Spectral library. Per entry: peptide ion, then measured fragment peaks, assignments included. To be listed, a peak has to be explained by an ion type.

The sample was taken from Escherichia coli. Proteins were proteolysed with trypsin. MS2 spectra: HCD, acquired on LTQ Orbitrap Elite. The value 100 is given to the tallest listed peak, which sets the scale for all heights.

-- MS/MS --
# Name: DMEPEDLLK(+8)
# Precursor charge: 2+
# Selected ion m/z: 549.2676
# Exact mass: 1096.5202
ProductMz,Abund %,annotation
102.053,4,E immonium
104.051,2,M immonium
137.116,2,y1-H2O+
155.127,7,y1+
209.092,3,internal-EP-H2O
219.080,100,a2+
227.066,1,internal-ED-H2O
227.103,2,internal-EP
229.065,4,b2-H2O+
233.095,2,internal-ME-CO
245.077,2,internal-ED
247.075,36,b2+
261.091,2,internal-ME
268.212,5,y2+
342.130,12,internal-PED
361.713,10,y6++
376.118,6,b3+
381.296,7,y3+
455.214,18,internal-PEDL
471.175,2,internal-EPED
496.323,9,y4+
568.298,9,internal-PEDLL
607.358,2,y5-H2O+
625.365,4,y5+
704.406,2,y6-H2O+
722.419,72,y6+
833.451,13,y7-H2O+
851.461,20,y7+
Confidence: 99%

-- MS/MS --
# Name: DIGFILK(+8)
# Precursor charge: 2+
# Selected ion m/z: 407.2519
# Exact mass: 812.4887
ProductMz,Abund %,annotation
120.081,2,F immonium
137.117,4,y1-H2O+
155.127,8,y1+
177.103,2,internal-GF-CO
201.124,100,a2+
205.098,7,internal-GF
229.119,5,b2+
250.199,2,y2-H2O+
261.160,1,internal-FI
268.212,18,y2+
286.140,1,b3+
318.181,24,internal-IGF
381.295,5,y3+
Confidence: 99%

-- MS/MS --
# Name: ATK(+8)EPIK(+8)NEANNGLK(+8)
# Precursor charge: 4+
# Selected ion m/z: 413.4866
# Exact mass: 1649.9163
ProductMz,Abund %,annotation
137.117,100,y1-H2O+
145.098,38,a2+
155.128,55,y1+
173.093,29,b2+
325.235,50,y3+
367.210,20,internal-TK(+8)E
438.247,33,b4+
514.301,39,b9++
535.308,20,b5+
536.304,46,y5-NH3+
553.325,42,y5+
648.393,30,b6+
Confidence: 99%